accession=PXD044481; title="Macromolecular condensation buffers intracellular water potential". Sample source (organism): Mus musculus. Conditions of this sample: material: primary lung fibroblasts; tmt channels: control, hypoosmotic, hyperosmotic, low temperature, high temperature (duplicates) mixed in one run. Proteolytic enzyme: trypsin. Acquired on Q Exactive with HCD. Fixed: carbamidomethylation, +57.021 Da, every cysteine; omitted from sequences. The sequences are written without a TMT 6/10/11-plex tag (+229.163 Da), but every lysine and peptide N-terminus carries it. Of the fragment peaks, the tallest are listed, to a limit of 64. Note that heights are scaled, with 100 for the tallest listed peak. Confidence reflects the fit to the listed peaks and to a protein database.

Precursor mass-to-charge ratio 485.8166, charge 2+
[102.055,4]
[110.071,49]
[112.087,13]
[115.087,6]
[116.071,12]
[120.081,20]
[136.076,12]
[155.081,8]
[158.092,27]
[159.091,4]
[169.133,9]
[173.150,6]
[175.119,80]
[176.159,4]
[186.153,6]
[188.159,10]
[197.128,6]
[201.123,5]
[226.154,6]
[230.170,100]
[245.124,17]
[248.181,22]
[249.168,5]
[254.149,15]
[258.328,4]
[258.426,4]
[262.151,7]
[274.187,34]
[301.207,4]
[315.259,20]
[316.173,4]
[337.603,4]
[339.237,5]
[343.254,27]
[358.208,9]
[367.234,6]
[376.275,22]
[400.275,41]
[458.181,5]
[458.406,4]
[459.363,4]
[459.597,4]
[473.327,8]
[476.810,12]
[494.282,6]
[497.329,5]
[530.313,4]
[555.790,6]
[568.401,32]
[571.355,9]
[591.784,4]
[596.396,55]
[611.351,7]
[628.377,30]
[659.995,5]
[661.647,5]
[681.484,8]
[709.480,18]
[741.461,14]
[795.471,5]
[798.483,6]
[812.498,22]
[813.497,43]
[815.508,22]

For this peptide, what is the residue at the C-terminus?
The residue is arginine (R).

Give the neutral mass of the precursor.
969.619 Da, which is the difference m/z − 1.00728 multiplied by 2.

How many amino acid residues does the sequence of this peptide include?
It has 7 residues.

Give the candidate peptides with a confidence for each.
LGPVLSR (very strong, 98%)

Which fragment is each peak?
230.170 is tag ion, 175.119 is y1, 596.396 is b4, 400.275 is b2, 568.401 is a4, 628.377 is y6, 158.092 is y1-NH3, 343.254 is b1, 315.259 is a1, 709.480 is b5, 245.124 is y2-NH3, 254.149 is int GPV, 112.087 is R-NH3 immonium, 476.810 is prec-H2O²⁺, 358.208 is y3-NH3, 571.355 is y5, 681.484 is a5, 262.151 is y2, 611.351 is y6-NH3, 367.234 is int GPVL, 497.329 is b3

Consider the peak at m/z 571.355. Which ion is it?
Identity of m/z 571.355: y5 - the last 5 residues (PVLSR), charge 1+.

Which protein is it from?
SAM and SH3 domain-containing protein 1 (Sash1, P59808), residues 1060 to 1066.